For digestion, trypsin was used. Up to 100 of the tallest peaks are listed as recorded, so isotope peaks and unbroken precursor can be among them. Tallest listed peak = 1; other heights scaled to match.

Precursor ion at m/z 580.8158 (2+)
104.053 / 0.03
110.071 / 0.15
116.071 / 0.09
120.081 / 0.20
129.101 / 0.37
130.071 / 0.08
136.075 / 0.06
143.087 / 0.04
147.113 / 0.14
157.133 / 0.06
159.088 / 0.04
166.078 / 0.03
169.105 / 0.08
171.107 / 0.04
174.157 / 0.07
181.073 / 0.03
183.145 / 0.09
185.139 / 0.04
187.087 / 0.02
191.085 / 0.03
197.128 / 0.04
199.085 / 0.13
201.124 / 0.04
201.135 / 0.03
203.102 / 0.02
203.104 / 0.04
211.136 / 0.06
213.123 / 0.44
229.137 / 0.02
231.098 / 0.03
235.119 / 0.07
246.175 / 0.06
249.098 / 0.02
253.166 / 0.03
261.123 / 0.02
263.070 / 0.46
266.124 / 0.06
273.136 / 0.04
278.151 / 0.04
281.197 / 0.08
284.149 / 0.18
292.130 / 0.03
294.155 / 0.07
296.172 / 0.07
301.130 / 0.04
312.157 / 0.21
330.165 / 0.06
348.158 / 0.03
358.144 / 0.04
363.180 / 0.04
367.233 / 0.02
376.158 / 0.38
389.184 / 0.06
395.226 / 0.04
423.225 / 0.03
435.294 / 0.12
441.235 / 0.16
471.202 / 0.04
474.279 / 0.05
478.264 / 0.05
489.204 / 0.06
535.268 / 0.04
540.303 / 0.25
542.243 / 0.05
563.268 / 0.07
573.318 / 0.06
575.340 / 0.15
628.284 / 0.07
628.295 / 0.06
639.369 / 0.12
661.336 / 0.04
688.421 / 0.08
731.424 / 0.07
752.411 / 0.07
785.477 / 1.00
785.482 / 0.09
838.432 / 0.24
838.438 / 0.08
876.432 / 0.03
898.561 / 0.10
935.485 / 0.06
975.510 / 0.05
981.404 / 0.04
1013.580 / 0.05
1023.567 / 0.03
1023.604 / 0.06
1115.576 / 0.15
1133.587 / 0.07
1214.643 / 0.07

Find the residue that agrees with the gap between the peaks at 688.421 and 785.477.
Gap 97.056: proline (P), residue mass 97.053.

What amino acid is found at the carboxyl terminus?
Lysine [K].

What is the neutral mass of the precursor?
That works out to 1159.617 Da: (m/z − 1.00728) × 2.

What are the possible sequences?
M[Oxidation]DLPITEVVK
Certainty: 99%

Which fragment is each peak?
104.053: imm M, 129.101: y1-H2O+, 147.113: y1+, 263.070: b2+, 312.157: b3-CH4SO+, 330.165: internal TEV, 348.158: a3+, 358.144: b3-H2O+, 376.158: b3+, 441.235: internal PITE, 540.303: internal PITEV, 575.340: y5+, 639.369: internal PITEVV, 688.421: y6+, 785.477: y7+, 898.561: y8+, 1013.580: y9+

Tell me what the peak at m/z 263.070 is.
m/z 263.070 is labelled b2+, which refers to the first 2 residues (MD), charge 1+.

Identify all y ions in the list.
y1, y5, y6, y7, y8 and y9.

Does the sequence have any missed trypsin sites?
No.